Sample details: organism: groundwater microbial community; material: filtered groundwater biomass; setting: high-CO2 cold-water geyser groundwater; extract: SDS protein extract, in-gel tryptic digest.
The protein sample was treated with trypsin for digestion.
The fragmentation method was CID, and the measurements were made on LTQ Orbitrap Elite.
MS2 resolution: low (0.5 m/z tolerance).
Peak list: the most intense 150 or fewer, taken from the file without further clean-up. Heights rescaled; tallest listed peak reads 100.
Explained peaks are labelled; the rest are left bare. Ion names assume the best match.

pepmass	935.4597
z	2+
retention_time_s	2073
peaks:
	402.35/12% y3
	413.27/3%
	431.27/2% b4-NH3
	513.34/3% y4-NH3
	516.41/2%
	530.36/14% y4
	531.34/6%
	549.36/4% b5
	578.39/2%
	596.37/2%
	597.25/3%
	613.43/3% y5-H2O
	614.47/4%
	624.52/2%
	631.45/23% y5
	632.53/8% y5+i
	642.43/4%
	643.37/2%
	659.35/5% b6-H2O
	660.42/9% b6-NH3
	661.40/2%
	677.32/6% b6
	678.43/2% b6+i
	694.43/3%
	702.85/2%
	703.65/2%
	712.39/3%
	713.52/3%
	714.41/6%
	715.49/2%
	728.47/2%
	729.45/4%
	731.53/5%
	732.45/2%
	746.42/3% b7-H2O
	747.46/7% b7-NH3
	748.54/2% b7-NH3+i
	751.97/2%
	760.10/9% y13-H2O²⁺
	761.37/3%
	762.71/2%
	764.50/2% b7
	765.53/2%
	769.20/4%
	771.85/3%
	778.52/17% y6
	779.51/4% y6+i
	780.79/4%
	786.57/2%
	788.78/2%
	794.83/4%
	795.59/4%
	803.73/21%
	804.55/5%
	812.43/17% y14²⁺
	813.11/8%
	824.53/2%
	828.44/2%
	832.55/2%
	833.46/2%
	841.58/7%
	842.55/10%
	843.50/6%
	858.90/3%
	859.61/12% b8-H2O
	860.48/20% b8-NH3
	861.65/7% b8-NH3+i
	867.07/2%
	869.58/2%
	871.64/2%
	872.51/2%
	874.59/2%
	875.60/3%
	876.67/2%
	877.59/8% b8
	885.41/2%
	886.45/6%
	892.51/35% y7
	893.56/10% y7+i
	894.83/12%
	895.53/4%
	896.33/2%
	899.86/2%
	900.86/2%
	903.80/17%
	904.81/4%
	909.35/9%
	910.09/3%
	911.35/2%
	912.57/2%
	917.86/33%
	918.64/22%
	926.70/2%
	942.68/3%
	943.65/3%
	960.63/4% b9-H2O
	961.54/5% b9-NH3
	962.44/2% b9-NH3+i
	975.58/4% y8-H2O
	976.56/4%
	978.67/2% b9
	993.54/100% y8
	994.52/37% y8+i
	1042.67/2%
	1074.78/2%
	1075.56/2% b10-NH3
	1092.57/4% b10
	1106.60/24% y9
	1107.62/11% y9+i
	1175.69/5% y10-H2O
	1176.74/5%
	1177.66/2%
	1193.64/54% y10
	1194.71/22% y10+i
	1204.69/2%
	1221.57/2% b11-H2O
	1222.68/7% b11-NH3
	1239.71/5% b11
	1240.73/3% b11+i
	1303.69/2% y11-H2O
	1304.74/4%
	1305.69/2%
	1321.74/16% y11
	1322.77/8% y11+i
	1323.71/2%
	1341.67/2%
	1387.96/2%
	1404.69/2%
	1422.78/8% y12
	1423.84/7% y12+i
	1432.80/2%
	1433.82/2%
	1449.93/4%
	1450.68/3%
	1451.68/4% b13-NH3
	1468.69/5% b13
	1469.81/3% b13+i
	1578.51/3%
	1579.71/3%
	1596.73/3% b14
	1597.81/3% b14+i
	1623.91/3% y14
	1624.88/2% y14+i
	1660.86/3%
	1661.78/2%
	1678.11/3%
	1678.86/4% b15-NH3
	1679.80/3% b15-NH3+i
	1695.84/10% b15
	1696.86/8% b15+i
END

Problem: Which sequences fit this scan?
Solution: FVSNTQSITNM(+15.99)TQQVR
Chance of being right: 0.99
Could also be: none

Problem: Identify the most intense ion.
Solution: m/z 993.54 is y8: the last 8 residues (TNMTQQVR), charge 1+.